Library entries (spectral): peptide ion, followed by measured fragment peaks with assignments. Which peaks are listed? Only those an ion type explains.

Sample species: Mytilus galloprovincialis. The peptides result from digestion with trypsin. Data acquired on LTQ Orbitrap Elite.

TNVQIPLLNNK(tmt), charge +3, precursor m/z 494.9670
188.103	22	a2
216.098	94	b2
230.170	68	intact tag
315.167	75	b3
376.276	35	y1
443.225	41	b4
490.319	56	y2
556.308	40	b5
604.361	100	y3
Probability: 99%

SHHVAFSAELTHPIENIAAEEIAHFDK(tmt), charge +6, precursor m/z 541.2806
102.054	17	immonium E
110.071	100	immonium H
120.081	34	immonium F
143.082	5	int AA
173.092	16	int AE-CO
181.108	9	int AH-CO
183.149	15	int PI-CO
197.104	4	a2
201.087	30	int AE
209.104	18	int AH
209.140	8	int HV-CO
211.144	9	int PI
215.139	7	int LT
225.098	27	b2
230.170	16	intact tag
235.120	4	int HP
237.135	13	int HV
239.114	4	int TH
257.140	5	int HF-CO
259.093	15	int EE
272.125	8	int AAE
285.135	6	int HF
308.172	7	int HVA
330.130	22	int AEE
340.188	7	int PIE
344.147	19	b3-H2O
352.199	5	int LTH
362.158	57	b3
376.276	28	y1
388.219	4	y4++
401.167	10	int AAEE
454.230	16	int PIEN
461.226	29	b4
491.303	34	y2
532.264	26	b5
638.372	78	y3
644.841	5	y9++
679.334	10	b6
748.355	6	b7-H2O
766.368	5	b7
775.431	41	y4
846.469	33	y5
966.443	13	b9
1079.528	5	b10
1162.560	8	b11-H2O
1180.576	9	b11
Probability: 99%